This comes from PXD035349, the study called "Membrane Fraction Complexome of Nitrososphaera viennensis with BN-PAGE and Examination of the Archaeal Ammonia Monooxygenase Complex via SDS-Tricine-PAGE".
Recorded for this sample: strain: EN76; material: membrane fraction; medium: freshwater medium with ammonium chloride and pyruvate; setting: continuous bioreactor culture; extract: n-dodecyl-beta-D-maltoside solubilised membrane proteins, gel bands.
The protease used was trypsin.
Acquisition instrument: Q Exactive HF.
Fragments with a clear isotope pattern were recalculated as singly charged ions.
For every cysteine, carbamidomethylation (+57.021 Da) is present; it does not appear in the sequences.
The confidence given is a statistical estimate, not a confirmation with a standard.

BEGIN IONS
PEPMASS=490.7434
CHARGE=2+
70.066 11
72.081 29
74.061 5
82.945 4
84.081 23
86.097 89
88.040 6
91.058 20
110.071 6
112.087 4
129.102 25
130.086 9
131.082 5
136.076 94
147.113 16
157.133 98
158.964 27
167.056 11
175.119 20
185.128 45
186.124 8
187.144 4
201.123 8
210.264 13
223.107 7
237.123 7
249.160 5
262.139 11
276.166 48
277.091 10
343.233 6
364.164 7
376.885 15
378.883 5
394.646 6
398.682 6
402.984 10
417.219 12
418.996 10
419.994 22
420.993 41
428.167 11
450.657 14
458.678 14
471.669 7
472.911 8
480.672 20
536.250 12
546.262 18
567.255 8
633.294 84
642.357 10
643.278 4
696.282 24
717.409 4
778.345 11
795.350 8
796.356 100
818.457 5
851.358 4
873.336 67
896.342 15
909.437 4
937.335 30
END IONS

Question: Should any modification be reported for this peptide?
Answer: No, none.

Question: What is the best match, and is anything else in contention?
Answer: ALYSEQNR (prob. 0.99)

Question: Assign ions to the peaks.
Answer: 175.12 (y1+), 417.22 (y3+), 546.26 (y4+), 633.29 (y5+), 796.36 (y6+), 398.68 (y6++), 909.44 (y7+), 185.13 (b2+), 778.35 (y6-H2O+), 157.13 (a2+), 86.10 (immonium L/I), 112.09 (immonium R-NH3), 136.08 (immonium Y)

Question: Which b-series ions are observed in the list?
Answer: b2.